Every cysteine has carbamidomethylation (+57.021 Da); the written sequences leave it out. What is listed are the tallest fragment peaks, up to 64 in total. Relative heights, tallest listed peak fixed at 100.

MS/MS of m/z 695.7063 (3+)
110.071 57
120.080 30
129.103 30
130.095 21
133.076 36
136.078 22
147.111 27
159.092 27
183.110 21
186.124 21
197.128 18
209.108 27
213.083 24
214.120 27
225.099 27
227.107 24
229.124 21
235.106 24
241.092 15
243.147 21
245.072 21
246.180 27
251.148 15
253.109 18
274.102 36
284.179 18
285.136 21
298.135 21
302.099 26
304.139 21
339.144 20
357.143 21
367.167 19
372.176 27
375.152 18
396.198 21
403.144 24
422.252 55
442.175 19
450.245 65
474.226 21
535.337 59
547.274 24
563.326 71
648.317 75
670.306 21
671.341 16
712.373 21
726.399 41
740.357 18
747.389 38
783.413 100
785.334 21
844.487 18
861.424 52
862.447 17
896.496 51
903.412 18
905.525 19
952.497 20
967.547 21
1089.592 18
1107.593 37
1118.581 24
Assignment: AGLAHLYGIAGTVNVTGDEVK
Certainty: very strong, 99%
Lower-ranked matches: nothing close
Share of listed intensity explained: 56%
Backbone bonds with an ion: 12 of 20
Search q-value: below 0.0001
Observed mass: 2084.097 Da
Order not fixed by the main ion series: A1-H5, G11-V13, G17-E19
Ions assigned: 147.111 [y_1] | 246.180 [y_2] | 547.274 [y_5] | 648.317 [y_6] | 747.389 [y_7] | 861.424 [y_8] | 1118.581 [y_11] | 450.245 [b_5] | 563.326 [b_6] | 726.399 [b_7] | 783.413 [b_8] | 896.496 [b_9] | 967.547 [b_10] | 129.103 [y_1-H2O] | 671.341 [y_14-H2O(2+)] | 1107.593 [b_12-H2O] | 422.252 [a_5] | 535.337 [a_6] | 186.124 [internal-VN-CO] | 214.120 [internal-VN] | 251.148 [internal-HL] | 274.102 [internal-TGD] | 302.099 [internal-GDE] | 403.144 [internal-TGDE] | 110.071 [H immonium] | 136.078 [Y immonium]

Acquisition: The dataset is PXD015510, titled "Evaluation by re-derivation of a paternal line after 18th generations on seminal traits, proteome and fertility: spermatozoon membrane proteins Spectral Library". Sample from Oryctolagus cuniculus cuniculus. The study asks whether 18 generations of selection for daily growth in a paternal rabbit line changed seminal traits, seminal plasma and sperm proteome, and fertility, comparing two groups re-derived from vitrified embryos. This dataset is the spectral library for spermatozoon membrane proteins, built from a pool of all membrane samples. The peptides result from digestion with trypsin. The mass spectrometer used for acquisition was TripleTOF 5600.